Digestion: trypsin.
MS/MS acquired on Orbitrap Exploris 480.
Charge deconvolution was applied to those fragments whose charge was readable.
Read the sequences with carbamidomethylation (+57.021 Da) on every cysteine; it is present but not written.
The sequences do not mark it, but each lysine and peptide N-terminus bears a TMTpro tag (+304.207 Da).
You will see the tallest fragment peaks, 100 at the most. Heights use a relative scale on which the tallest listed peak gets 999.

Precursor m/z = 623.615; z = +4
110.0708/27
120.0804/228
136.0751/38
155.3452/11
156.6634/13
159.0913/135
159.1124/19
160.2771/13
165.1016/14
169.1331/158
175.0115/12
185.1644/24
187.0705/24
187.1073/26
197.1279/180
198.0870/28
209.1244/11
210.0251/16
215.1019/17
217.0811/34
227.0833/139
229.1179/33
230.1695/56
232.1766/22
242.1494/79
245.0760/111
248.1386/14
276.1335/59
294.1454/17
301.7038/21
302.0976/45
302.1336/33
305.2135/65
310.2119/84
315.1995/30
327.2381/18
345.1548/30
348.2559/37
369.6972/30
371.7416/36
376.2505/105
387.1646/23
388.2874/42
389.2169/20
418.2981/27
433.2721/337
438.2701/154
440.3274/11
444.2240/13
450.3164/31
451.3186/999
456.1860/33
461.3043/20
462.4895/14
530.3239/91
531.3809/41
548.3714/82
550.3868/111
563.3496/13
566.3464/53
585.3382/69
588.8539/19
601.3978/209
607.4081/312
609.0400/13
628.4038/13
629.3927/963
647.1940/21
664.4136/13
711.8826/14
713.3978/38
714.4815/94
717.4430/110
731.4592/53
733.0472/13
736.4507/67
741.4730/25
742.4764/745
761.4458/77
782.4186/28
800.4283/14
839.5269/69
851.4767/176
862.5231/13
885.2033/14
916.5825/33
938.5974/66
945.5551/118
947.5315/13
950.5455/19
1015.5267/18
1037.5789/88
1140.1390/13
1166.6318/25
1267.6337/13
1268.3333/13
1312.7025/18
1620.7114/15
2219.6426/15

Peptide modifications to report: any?
The answer is no.

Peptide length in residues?
It contains 18 residues.

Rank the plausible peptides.
1) AGPVIPVLQFQSVDEGVK, probability 99%

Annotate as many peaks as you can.
451.32 y1 +K | 550.39 y2 +V | 607.41 y3 +G | 736.45 y4 +E | 851.48 y5 +D | 950.55 y6 +V | 1037.58 y7 +S | 1312.70 y9 +FQ | 376.25 b1 +A | 433.27 b2 +G | 530.32 b3 +P | 629.39 b4 +V | 742.48 b5 +I | 839.53 b6 +P | 938.60 b7 +V | 711.88 y10-H2O++ | 348.26 a1 | 601.40 a4 | 714.48 a5 | 159.11 internal SV-CO | 169.13 internal PV-CO | 187.07 internal EG | 187.11 internal SV | 197.13 internal PV | 215.10 internal VD | 217.08 internal DE-CO | 242.15 internal LQ | 245.08 internal DE | 248.14 internal QF-CO | 276.13 internal QF | 302.10 internal DEG | 302.13 internal SVD | 310.21 internal PVI | 389.22 internal LQF | 438.27 internal PVLQ | 585.34 internal PVLQF | 713.40 internal PVLQFQ | 120.08 imm(F) | 305.21 intact tag

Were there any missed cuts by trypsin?
Missed cleavages: none.